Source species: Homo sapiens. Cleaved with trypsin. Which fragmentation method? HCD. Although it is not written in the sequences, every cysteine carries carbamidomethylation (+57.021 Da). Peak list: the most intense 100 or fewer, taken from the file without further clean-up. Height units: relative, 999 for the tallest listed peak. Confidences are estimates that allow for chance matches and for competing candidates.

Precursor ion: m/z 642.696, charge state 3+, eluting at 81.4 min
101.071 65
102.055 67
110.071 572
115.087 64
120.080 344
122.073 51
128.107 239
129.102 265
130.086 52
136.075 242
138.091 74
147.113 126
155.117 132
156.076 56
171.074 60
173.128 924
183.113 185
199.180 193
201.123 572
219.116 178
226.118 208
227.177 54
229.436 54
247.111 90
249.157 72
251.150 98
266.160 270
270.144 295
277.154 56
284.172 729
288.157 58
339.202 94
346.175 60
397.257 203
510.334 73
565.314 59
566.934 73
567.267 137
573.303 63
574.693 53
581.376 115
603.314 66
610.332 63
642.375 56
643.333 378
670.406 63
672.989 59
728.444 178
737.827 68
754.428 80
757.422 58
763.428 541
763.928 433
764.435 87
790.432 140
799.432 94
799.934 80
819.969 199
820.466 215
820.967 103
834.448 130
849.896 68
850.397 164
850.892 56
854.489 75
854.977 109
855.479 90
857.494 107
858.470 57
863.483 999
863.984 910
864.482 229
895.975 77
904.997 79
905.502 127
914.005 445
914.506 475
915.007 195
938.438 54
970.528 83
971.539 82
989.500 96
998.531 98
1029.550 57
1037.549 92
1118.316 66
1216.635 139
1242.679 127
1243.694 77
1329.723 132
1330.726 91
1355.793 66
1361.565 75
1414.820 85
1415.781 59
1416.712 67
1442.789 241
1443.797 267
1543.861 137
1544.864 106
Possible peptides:
1. VTSIADRLNVEFALIHK [0.99]
Modifications: none; Chemical formula: C87H144N24O25; Theoretical neutral mass: 1925.0734 Da; Backbone bonds with an ion: 13 of 16; Species: Homo sapiens; Neutral mass: 1925.066 Da; Order not shown by the fragments: A5-D6, R7-N9
Labelled peaks: {"863.483": "y15(2+)", "173.128": "a2", "863.984": "y15(2+) iso1", "284.172": "y2", "110.071": "immonium H", "201.123": "b2", "763.428": "y13(2+)", "914.506": "y16(2+) iso1", "914.005": "y16(2+)", "763.928": "y13(2+) iso1", "120.080": "immonium F", "270.144": "b3-H2O", "266.160": "y2-H2O", "129.102": "y1-H2O", "864.482": "y15(2+) iso2", "820.466": "y14(2+) iso1", "397.257": "y3", "819.969": "y14(2+)", "915.007": "y16(2+) iso2", "199.180": "internal LI-CO", "183.113": "b2-H2O", "728.444": "y6", "905.502": "y16-NH3(2+)", "147.113": "y1", "581.376": "y5", "854.977": "y15-NH3(2+)", "857.494": "y7", "820.967": "y14(2+) iso2", "251.150": "internal IH", "855.479": "y15-NH3(2+) iso1", "764.435": "y13(2+) iso2", "970.528": "b9", "971.539": "b9 iso1", "754.428": "y13-H2O(2+)", "904.997": "y16-H2O(2+)", "854.489": "y15-H2O(2+)", "510.334": "y4", "102.055": "immonium E", "670.406": "y11(2+)", "288.157": "b3", "227.177": "internal LI", "130.086": "y1-NH3"}